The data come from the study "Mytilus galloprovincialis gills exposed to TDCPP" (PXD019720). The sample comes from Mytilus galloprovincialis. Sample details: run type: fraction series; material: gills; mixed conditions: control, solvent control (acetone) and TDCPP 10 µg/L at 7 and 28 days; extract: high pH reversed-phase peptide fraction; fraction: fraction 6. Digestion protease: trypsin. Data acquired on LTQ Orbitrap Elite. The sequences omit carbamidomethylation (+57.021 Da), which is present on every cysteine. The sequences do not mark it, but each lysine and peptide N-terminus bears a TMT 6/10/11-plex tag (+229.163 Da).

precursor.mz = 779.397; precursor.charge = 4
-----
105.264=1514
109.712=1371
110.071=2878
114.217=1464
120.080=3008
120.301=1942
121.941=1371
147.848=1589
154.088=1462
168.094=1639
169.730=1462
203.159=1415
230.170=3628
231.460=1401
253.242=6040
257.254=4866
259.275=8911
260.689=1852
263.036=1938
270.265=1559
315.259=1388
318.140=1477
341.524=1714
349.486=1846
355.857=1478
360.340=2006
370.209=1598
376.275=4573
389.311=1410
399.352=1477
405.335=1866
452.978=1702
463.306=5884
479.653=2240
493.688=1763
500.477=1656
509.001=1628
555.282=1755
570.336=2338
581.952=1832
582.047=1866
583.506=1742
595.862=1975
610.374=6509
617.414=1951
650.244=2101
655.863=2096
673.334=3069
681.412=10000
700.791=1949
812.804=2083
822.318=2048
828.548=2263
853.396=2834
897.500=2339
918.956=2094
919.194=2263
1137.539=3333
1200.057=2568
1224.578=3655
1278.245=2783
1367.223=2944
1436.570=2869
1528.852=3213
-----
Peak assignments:
376.275 y1 +K
463.306 y2 +S
610.374 y3 +F
681.412 y4 +A
673.334 b4
1137.539 b8
1224.578 b9 +S
110.071 imm H
120.080 imm F
230.170 tag ion
Top hit: ADQEIGMYSHDNIICGITSVAFSK
Est. probability: 0.90
Formula: C130[13C]8H218N32[15N]2O43S2
Calculated monoisotopic mass: 3113.5568 Da
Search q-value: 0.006
Protein: Guanine nucleotide-binding protein G(I)/G(S)/G(T) subunit beta-1 (MGAL_10B085388, A0A8B6ERM7)
Protein positions: 221-244
Neutral mass: 3113.559 Da
Order taken from the database: A1-E4, I5-Y8, H10-V20